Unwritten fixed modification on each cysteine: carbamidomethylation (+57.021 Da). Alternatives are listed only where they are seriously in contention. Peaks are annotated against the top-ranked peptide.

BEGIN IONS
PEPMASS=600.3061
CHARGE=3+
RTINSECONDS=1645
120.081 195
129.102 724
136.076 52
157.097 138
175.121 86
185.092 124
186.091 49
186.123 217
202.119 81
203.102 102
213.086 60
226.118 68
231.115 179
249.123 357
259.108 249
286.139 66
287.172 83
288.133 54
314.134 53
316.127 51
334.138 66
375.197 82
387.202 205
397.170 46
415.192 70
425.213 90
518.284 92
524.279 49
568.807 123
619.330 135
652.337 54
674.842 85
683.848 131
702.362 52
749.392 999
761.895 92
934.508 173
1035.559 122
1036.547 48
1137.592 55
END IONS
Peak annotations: 120.08: Imm-F, 129.10: int GV-CO, 136.08: Imm-Y, 157.10: int GV, 175.12: y1, 185.09: int TT-H2O, 186.12: int GK, 203.10: int TT, 226.12: int PQ, 249.12: a2, 259.11: b2-H2O, 286.14: int GVE, 287.17: int TGK, 316.13: b3-H2O, 334.14: b3, 375.20: y6++, 415.19: b4-H2O, 425.21: y3, 518.28: y9++, 524.28: y4, 568.81: y10++, 619.33: y11++, 652.34: y5, 674.84: y12-H2O++, 683.85: y12++, 749.39: y6, 761.90: y14++, 934.51: y8, 1035.56: y9
Peptide: EFGVETTTGKPQVSYR
Est. probability: 0.99
Modifications: none
Mass error: +3.7 ppm
Observed mass: 1797.896 Da
Residues whose order the peaks leave open: E1-F2, G9-K10, S14-Y15

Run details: Digestion enzyme: trypsin. Fragmentation by HCD; spectra measured on Q Exactive.